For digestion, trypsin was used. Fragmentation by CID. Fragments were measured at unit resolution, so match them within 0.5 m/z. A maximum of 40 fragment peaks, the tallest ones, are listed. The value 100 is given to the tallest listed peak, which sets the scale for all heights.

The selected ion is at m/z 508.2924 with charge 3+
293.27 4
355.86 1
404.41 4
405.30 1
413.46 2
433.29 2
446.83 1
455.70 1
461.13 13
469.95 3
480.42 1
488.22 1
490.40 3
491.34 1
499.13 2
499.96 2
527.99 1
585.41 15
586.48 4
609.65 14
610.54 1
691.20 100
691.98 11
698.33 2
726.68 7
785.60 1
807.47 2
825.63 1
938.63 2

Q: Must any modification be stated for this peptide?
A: None to report.

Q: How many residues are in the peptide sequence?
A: The peptide has 13 residues.

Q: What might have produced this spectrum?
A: AAYYRISIPDLIK 99%

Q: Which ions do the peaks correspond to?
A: 585.41: y5 | 293.27: y5(2+) | 785.60: y7 | 609.65: y10(2+) | 691.20: y11(2+) | 726.68: y12(2+) | 413.46: b7(2+) | 938.63: b8 | 469.95: b8(2+) | 807.47: b7-18 | 404.41: b7-18(2+) | 461.13: y11(3+) or b8-18(2+) | 586.48: y5 isotope

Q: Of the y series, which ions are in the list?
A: y5, y7, y10, y11 and y12.